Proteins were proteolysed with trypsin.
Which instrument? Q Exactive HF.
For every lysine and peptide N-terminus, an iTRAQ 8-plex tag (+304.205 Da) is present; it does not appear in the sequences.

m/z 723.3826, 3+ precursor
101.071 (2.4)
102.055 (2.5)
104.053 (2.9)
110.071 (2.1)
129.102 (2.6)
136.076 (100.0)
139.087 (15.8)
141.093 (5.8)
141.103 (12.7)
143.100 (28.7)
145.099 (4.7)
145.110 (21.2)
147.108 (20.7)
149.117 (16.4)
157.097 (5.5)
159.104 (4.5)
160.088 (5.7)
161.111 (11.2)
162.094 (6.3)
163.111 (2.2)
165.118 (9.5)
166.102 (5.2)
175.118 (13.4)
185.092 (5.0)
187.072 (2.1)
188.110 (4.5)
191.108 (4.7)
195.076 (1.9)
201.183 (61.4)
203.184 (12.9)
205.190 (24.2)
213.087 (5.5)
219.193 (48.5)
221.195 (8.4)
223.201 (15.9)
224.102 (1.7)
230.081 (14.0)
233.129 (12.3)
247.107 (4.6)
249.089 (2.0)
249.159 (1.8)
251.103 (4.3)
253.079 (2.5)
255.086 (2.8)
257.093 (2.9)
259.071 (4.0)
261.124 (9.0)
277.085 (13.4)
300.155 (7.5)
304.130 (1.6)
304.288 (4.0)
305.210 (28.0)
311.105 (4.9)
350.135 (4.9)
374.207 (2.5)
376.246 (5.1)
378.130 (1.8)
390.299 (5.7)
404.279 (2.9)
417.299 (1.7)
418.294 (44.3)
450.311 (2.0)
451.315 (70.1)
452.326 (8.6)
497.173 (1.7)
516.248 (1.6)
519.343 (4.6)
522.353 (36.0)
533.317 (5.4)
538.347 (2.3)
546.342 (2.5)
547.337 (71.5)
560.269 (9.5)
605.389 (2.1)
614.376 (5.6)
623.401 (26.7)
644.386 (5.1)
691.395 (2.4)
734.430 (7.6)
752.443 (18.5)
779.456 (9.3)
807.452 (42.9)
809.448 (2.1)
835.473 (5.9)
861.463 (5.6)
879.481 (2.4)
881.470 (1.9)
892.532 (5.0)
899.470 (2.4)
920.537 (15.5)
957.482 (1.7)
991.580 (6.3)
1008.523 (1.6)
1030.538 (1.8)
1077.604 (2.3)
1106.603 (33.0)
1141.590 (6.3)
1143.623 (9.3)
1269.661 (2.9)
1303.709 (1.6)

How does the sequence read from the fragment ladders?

Neutral precursor mass: 2167.126 Da, from m/z 723.3826 at charge 3+.

Beginning at water plus a proton (19.018), read the y ions from the C-terminus:
y1 451.315: +432.297 = K(+304.21)
y2 522.353: +71.038 = A
y3 623.401: +101.048 = T
y4 752.443: +129.042 = E
y5 899.470: +147.027 = M(+15.99)
Delta mass, final y ion to intact peptide (MH+): 1268.66 = an unresolved gap

b fragments, read from the N-terminus, starting with one proton (1.007):
b1 418.294: +417.287 = L/I with the terminal +304.21
b2 547.337: +129.043 = E
b3 644.386: +97.049 = P
b4 807.452: +163.066 = Y
b5 920.537: +113.085 = L/I
b6 991.580: +71.043 = A
b7 1106.603: +115.023 = D
b8 1269.661: +163.058 = Y

Peptide match IEPYIADYM[+15.9949]ETAK; calc. mass 2167.133 Da. Note that the steps do not separate L from I.

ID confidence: secure, 99%
Peak labels:
102.055 → immonium E
104.053 → immonium M
136.076 → immonium Y
187.072 → int AD
233.129 → int PY-CO
249.089 → int M[+15.9949]E-CO
259.071 → int M[+15.9949]E-H2O
261.124 → int PY
277.085 → int M[+15.9949]E
300.155 → int IAD
305.210 → tag ion
311.105 → int YM[+15.9949]
350.135 → int ADY
374.207 → int PYI
378.130 → int M[+15.9949]ET
390.299 → a1
418.294 → b1
451.315 → y1
519.343 → a2
522.353 → y2
547.337 → b2
560.269 → int PYIAD
605.389 → y3-H2O
623.401 → y3
644.386 → b3
734.430 → y4-H2O
752.443 → y4
779.456 → a4
807.452 → b4
881.470 → y5-H2O
899.470 → y5
920.537 → b5
991.580 → b6
1106.603 → b7
1269.661 → b8